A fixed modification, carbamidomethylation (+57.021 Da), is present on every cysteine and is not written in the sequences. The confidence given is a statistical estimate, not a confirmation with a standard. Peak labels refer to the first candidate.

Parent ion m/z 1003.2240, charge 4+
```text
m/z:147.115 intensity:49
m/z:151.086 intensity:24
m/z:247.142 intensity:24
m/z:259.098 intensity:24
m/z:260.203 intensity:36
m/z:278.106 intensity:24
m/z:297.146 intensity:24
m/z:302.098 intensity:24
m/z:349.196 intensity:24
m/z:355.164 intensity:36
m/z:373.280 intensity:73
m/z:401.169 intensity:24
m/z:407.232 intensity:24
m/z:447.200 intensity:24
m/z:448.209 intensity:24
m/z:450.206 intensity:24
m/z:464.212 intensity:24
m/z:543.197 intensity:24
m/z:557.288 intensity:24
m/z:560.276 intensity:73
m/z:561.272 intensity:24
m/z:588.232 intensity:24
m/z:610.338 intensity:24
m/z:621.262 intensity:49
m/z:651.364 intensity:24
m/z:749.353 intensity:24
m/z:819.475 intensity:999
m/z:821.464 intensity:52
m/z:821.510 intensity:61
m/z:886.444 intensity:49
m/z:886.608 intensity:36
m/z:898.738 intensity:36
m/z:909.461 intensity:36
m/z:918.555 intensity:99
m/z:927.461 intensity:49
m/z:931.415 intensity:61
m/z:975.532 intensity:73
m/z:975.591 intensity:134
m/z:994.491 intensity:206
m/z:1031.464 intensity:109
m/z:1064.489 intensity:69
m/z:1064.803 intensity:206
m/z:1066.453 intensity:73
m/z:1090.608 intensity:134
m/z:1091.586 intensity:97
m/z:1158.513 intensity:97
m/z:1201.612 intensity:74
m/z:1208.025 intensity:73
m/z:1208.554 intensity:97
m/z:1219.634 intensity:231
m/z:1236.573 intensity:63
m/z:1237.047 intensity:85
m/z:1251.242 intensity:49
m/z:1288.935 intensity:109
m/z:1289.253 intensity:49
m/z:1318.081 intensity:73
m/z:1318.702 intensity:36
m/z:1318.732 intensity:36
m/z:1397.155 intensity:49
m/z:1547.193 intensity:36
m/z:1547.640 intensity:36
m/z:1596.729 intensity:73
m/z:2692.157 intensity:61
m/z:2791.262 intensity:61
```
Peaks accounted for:
819.48  y(6)
1219.63  y(10)
1090.61  y(9)
975.59  y(8)
1031.46  b(30)(3+)
918.56  y(7)
1158.51  b(22)(2+)
1201.61  y(10)-18
1208.03  b(23)(2+)
373.28  y(3)
1066.45  b(20)(2+)
1318.08  b(25)(2+)
1064.49  b(31)(3+)
1236.57  b(24)(2+)
2692.16  b(26)
2791.26  b(27)
147.12  y(1)
1289.25  y(35)(3+)
260.20  y(2)
1318.70  y(11)
302.10  int. EDG
401.17  int. GVED
447.20  int. PYW
610.34  y(10)(2+)
651.36  y(11)-17(2+)
Best hit: SGVYTDSHCGSTPM(+15.99)DVNHAVLAVGYGVEDGVPYWLIK
Confidence: 0.90
Intensity explained: 57%
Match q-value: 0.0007
Observed mass: 4008.867 Da
Order not shown by the fragments: S1-G2, V3-V20, L21-A22, P32-W34

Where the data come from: The sample originates from Arabidopsis thaliana. Proteins were cut into peptides with trypsin. These spectra were measured on TripleTOF 5600.